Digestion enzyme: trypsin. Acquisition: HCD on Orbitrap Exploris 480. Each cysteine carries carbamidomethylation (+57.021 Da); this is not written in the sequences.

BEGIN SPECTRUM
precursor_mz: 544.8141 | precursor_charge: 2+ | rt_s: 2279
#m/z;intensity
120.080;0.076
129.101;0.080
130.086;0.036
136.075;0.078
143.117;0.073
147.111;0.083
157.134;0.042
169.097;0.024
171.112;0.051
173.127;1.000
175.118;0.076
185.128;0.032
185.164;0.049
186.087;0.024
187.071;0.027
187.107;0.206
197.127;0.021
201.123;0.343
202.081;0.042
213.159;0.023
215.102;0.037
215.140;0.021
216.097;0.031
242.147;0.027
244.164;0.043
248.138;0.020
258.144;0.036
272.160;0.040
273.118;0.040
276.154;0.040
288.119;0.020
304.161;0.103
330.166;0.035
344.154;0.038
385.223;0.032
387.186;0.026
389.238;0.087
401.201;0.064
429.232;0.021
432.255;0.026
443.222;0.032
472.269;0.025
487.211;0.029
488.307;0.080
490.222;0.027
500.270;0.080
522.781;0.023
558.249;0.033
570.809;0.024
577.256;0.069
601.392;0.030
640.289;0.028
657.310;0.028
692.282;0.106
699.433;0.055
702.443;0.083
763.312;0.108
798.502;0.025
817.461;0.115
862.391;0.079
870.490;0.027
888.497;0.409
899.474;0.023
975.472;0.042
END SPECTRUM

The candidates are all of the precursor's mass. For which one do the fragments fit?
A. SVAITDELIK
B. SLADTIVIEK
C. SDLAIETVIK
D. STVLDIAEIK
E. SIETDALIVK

B; SLADTIVIEK.

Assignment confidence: confident
Fragment assignments:
a2+ 173.127
y8+ 888.497
b2+ 201.123
y7+ 817.461
y3+ 389.238
y6+ 702.443
y1+ 147.111
y1-H2O+ 129.101
y4+ 488.307
int. LADT 401.201
int. IV-CO 185.164
a3+ 244.164
int. LA-CO 157.134
y2+ 276.154
b3+ 272.160
y1-NH3+ 130.086
y2-H2O+ 258.144
int. DTI 330.166
int. LA 185.128
y5+ 601.392
y8-H2O+ 870.490
int. AD 187.071
b4+ 387.186
int. IV 213.159
int. TI-H2O 197.127
int. DTIV 429.232
int. TI 215.140
int. ADT 288.119